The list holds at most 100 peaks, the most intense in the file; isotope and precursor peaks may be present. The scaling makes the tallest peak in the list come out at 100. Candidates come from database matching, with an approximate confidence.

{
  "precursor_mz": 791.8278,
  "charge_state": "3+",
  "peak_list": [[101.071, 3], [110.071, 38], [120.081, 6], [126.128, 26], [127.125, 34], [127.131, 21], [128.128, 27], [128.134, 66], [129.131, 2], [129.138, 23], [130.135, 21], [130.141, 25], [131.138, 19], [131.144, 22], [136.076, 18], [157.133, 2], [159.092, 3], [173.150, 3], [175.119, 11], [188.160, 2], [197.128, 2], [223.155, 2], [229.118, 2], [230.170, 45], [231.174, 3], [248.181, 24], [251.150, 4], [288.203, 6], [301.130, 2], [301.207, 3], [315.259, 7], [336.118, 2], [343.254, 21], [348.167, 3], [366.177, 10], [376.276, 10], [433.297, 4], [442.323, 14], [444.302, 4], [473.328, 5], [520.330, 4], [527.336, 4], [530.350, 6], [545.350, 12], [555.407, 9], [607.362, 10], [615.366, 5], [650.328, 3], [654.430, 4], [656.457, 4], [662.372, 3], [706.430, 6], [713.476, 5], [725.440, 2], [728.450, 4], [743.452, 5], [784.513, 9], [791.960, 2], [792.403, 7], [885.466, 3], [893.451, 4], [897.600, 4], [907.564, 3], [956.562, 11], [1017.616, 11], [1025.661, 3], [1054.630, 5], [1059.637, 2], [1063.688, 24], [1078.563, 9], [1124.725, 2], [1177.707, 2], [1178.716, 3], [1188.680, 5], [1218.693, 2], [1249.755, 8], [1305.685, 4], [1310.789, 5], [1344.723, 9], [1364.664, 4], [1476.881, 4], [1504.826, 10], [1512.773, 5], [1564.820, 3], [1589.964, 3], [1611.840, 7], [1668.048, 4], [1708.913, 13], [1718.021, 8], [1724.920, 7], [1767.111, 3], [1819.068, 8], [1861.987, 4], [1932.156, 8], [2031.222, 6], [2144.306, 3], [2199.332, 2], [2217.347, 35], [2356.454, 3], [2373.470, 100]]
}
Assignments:
y1 +K[+229.1629]: 376.28
y2 +G: 433.30
y3 +S: 520.33
y4 +S: 607.36
y5 +V: 706.43
y6 +K[+229.1629]: 1063.69
y7 +D: 1178.72
y8 +A: 1249.76
y10 +QV: 1476.88
y11 +I: 1589.96
y13 +GA: 1718.02
y14 +T: 1819.07
y15 +L: 1932.16
y16 +V: 2031.22
b1 +[+229.1629]-L: 343.25
b2 +V: 442.32
b3 +L: 555.41
b4 +T: 656.46
b5 +G: 713.48
b6 +A: 784.51
b7 +I: 897.60
b8 +Q: 1025.66
b9 +V: 1124.73
b11 +AD: 1310.79
b12 +K[+229.1629]: 1668.05
b13 +V: 1767.11
a1: 315.26
precursor: 2373.47
imm. Q: 101.07
intact tag: 230.17
reporter: 126.13
reporter: 127.13
reporter: 127.13
reporter: 128.13
reporter: 128.13
reporter: 129.13
reporter: 129.14
reporter: 130.14
reporter: 130.14
reporter: 131.14
reporter: 131.14
intact tag M+1: 231.17
Proposed peptide: [+229.1629]-LVLTGAIQVADK[+229.1629]VSSGK[+229.1629], probability 99%
Calculated monoisotopic mass: 2372.4611 Da | Mass error: +0.2 ppm | Bonds covered: 16 of 16 | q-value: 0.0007 | Protein match: Myotubularin (MTM1, Q13496) | Location: 352-368 | Protein's organism: Homo sapiens

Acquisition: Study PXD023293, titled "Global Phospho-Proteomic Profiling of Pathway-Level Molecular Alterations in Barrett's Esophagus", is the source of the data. The material is from Homo sapiens. The digestion used trypsin. Spectra were acquired on Q Exactive HF-X. The software merged each recognised isotope cluster into one peak at charge 1.